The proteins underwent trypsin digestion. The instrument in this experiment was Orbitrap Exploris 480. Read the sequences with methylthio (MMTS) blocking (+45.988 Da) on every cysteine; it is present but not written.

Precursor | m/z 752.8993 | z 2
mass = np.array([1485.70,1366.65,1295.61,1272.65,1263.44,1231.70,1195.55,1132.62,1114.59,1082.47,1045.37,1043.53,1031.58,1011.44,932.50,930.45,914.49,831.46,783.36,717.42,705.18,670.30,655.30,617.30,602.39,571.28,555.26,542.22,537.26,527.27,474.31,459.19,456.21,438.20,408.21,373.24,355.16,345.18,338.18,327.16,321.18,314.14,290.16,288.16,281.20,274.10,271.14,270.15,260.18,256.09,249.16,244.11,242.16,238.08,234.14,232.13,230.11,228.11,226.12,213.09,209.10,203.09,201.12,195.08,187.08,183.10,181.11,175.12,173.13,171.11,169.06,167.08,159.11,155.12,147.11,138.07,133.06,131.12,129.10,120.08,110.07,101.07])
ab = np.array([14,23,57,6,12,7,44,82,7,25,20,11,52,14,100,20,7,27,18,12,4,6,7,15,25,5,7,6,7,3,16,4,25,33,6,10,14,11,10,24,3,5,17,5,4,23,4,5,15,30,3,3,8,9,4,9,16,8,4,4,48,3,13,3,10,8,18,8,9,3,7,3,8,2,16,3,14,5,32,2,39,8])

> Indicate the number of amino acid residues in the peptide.
Number of residues: 15.

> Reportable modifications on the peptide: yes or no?
No modification to report.

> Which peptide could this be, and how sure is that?
EGSVTVTNDGATILK 99%

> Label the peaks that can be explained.
y(1)-H2O	129.10
b(2)-H2O	169.06
internal GAT	230.11
b(3)-H2O	256.09
internal SVT-H2O	270.15
b(3)	274.10
internal SVT	288.16
b(4)-H2O	355.16
b(5)-H2O	456.21
y(6)	602.39
y(8)	831.46
y(9)-H2O	914.49
y(9)	932.50
y(10)	1031.58
y(11)	1132.62
y(12)	1231.70